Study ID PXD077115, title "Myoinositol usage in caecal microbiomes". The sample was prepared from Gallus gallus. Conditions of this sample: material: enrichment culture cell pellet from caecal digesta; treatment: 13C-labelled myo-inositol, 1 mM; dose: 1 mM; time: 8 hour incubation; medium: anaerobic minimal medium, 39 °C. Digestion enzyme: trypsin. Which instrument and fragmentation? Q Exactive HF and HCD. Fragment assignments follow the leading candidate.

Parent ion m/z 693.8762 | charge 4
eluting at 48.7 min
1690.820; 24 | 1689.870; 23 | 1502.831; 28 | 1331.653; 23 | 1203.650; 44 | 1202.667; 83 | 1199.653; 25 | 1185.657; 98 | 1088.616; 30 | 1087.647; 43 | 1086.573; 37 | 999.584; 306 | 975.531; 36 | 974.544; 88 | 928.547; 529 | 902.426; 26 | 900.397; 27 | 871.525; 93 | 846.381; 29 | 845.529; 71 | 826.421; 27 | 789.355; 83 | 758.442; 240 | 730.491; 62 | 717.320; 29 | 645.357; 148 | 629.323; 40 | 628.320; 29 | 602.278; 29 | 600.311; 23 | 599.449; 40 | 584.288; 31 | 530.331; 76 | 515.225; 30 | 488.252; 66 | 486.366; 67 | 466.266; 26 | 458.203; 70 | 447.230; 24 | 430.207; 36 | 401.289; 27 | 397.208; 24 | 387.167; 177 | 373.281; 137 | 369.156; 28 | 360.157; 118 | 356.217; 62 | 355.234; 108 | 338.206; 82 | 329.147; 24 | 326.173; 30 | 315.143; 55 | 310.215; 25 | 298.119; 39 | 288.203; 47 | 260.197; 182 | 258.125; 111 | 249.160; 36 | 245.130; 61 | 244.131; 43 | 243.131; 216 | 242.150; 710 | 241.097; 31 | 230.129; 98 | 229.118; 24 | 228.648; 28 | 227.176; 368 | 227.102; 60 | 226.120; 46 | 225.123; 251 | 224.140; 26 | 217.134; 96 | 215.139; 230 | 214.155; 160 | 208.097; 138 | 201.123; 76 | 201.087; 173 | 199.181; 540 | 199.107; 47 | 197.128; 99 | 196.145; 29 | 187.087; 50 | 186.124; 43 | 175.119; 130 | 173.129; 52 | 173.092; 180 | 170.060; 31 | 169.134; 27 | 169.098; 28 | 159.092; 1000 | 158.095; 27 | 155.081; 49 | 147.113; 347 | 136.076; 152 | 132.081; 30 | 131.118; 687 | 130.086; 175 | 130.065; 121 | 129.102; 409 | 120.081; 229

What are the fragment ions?
159.09 W immonium
242.15 b2
129.10 y1-H2O
147.11 y1
225.12 b2-NH3
120.08 F immonium
260.20 y2
130.09 y1-NH3
214.16 a2
373.28 y3
360.16 int PFD
355.23 b3
1202.67 y10
789.36 int PFDKWD
338.21 b3-NH3
486.37 y4
488.25 int PFDK
356.22 int LLE
730.49 y6
1087.65 y9
599.45 y5
430.21 int DKW
224.14 b2-H2O
600.31 b15 3+

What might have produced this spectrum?
#1 LQLLEPFDKWDGKDLEDMLILIK (prob. 99%)
Probably co-isolated: AEWAGLLDELLR [z=2] - y1 175.12, b2 201.09, y2 288.20, b3 387.17, y3 401.29, b4 458.20, b5 515.23, y4 530.33, y5 645.36, y6 758.44, y7 871.53, y8 928.55, y9 999.58, y10 1185.66